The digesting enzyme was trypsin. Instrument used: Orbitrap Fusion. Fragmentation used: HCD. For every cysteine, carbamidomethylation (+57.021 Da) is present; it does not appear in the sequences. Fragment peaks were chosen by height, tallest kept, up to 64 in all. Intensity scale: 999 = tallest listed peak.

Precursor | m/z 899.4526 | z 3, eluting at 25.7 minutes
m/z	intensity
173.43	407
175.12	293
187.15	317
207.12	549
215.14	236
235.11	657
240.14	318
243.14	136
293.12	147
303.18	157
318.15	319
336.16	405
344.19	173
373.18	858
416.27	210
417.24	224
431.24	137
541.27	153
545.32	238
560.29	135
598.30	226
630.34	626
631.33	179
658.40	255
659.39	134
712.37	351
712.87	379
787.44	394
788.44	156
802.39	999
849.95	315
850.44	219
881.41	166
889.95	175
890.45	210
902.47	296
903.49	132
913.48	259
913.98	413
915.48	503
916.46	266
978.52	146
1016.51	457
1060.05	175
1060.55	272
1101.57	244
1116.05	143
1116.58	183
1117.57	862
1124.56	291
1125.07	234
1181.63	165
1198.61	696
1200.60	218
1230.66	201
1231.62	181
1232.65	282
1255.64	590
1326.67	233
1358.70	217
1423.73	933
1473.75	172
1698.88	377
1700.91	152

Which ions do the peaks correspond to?
y1 (175.12), a2 (207.12), b2 (235.11), b3-H2O (318.15), b3 (336.16), TLE internal (344.19), y3 (416.27), b4-H2O (431.24), y4 (545.32), b5-H2O (560.29), y5 (658.40), y6 (787.44), y14++ (849.95), y7 (902.47), y15++ (913.98), y16++ (978.52), y8 (1016.51), y17++ (1060.05), y17++ isotope (1060.55), y18-NH3++ (1116.05), y9 (1117.57), y18++ (1124.56), y10 (1230.66), y20++ (1231.62), y11 (1358.70), y12 (1473.75), y14 (1698.88)

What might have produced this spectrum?
YATLEYEKPKDQITNDEIEQIR - 99%

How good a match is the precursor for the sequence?
Calc. m/z 899.4520, error +0.7 ppm.

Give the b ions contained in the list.
b2 and b3.

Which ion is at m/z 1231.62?
The signal at m/z 1231.62 corresponds to y20++, namely the last 20 residues (TLEYEKPKDQITNDEIEQIR), charge 2+.